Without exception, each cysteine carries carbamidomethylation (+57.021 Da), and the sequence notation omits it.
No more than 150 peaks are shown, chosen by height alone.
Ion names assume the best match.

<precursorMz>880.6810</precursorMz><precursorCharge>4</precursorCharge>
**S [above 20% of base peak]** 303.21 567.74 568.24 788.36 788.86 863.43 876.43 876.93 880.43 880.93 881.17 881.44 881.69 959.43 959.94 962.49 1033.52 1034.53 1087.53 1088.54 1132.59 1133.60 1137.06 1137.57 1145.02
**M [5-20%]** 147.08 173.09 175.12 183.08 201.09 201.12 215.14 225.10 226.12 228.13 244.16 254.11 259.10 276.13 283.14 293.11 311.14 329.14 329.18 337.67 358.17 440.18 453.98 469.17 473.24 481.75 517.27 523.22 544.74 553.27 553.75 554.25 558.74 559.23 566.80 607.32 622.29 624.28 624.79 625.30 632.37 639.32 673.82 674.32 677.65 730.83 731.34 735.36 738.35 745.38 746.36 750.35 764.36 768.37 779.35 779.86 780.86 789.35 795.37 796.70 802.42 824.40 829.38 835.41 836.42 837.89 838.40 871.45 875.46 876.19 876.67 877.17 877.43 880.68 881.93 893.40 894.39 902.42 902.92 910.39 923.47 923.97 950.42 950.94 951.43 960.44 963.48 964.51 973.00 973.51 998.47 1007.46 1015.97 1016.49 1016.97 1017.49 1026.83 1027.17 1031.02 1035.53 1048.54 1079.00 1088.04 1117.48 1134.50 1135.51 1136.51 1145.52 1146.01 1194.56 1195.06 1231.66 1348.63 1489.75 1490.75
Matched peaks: 175.12 = y1, 303.21 = y2, 632.37 = y5, 875.46 = y7, 962.49 = y8, 481.75 = y8++, 1033.52 = y9, 517.27 = y9++, 1132.59 = y10, 566.80 = y10++, 1231.66 = y11, 1489.75 = y14, 745.38 = y14++, 923.47 = y17++, 973.00 = y18++, 1087.53 = y20++, 1137.06 = y21++, 1026.83 = y28+++, 201.09 = b2, 329.14 = b4, 795.37 = b8, 910.39 = b9, 567.74 = b11++, 624.28 = b12++, 673.82 = b13++, 730.83 = b14++, 788.36 = b15++, 837.89 = b16++, 902.42 = b17++, 959.43 = b18++, 1015.97 = b19++, 677.65 = b19+++, 1145.02 = b22++, 1194.56 = b23++, 796.70 = b23+++, 473.24 = y8-NH3++, 1016.49 = y9-NH3, 183.08 = b2-H2O, 254.11 = b3-H2O, 311.14 = b4-H2O, 558.74 = b11-H2O++, 779.35 = b15-H2O++, 829.38 = b16-NH3++, 893.40 = b17-H2O++, 950.42 = b18-H2O++, 1007.46 = b19-NH3++, 1079.00 = b21-H2O++, 1136.51 = b22-NH3++, 173.09 = a2, 876.19 = prec-H2O++++, 876.43 = prec-NH3++++, 880.68 = prec++++, 201.12 = int IS, 215.14 = int TL, 225.10 = int SH, 228.13 = int NI, 259.10 = int SGN, 329.18 = int AGIS, 358.17 = int SGNV, 469.17 = int SHED, 568.24 = b11++ iso1, 674.32 = b13++ iso1, 731.34 = b14++ iso1, 779.86 = b15-H2O++ iso1, 788.86 = b15++ iso1, 789.35 = b15++ iso2, 838.40 = b16++ iso1, 902.92 = b17++ iso1, 923.97 = y17++ iso1, 959.94 = b18++ iso1, 960.44 = b18++ iso2, 973.51 = y18++ iso1, 1017.49 = y9-NH3 iso1, 1027.17 = y28+++ iso1, 1034.53 = y9 iso1, 1035.53 = y9 iso2, 1088.04 = y20++ iso1, 1088.54 = y20++ iso2, 1133.60 = y10 iso1, 1145.52 = b22++ iso1, 1195.06 = b23++ iso1, 1490.75 = y14 iso1
Best hit: EAAGISHEDSHIVNDVENISGNVVASNETLDKR
Probability: 0.99
Alternative assignments: none in contention
Modifications: none
Elemental formula: C145H235N45O57
Monoisotopic mass: 3518.6873 Da
Matched intensity: 60%
Bonds covered: 22 of 32

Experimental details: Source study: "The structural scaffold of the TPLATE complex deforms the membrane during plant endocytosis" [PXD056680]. Source species: Arabidopsis thaliana. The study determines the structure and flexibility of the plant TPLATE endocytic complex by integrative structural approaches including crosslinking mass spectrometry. Proteins were cut into peptides with trypsin.